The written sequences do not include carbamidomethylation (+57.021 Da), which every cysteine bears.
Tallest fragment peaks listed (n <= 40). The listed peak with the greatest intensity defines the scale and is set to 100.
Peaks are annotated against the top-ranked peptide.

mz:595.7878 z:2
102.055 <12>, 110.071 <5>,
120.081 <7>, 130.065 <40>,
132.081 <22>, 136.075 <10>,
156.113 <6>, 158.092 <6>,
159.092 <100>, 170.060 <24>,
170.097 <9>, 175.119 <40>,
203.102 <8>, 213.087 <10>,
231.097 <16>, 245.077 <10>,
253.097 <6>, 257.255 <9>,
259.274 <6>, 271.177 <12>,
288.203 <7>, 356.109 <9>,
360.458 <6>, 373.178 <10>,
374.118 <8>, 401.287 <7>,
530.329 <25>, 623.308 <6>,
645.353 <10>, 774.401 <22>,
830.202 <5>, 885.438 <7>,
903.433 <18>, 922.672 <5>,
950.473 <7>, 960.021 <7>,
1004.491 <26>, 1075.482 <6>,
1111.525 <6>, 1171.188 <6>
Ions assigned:
175.119 → y1
288.203 → y2
401.287 → y3
530.329 → y4
645.353 → y5
774.401 → y6
903.433 → y7
1004.491 → y8
158.092 → y1-NH3
271.177 → y2-NH3
885.438 → y7-H2O
203.102 → TE-CO internal
213.087 → TE-H2O internal
231.097 → TE internal
245.077 → ED internal
356.109 → EED-H2O internal
374.118 → EED internal
102.055 → imm(E)
159.092 → imm(W)
Suggested sequence: WTEEDELLR - 0.99
Modifications: none
Molecular formula: C52H79N13O19
Calculated mass: 1189.5615 Da
Share of listed intensity explained: 63%
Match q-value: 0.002
Species: Mytilus galloprovincialis
Measured neutral mass: 1189.561 Da
Stretches of unproven order: none

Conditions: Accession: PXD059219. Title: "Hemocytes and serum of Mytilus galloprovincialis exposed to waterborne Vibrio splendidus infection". Taxonomy: Mytilus galloprovincialis. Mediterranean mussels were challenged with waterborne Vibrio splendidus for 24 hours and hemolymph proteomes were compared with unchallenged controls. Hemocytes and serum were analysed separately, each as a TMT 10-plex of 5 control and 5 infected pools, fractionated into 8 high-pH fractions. Proteolysis was carried out with trypsin. The mass spectrometer was LTQ Orbitrap Elite.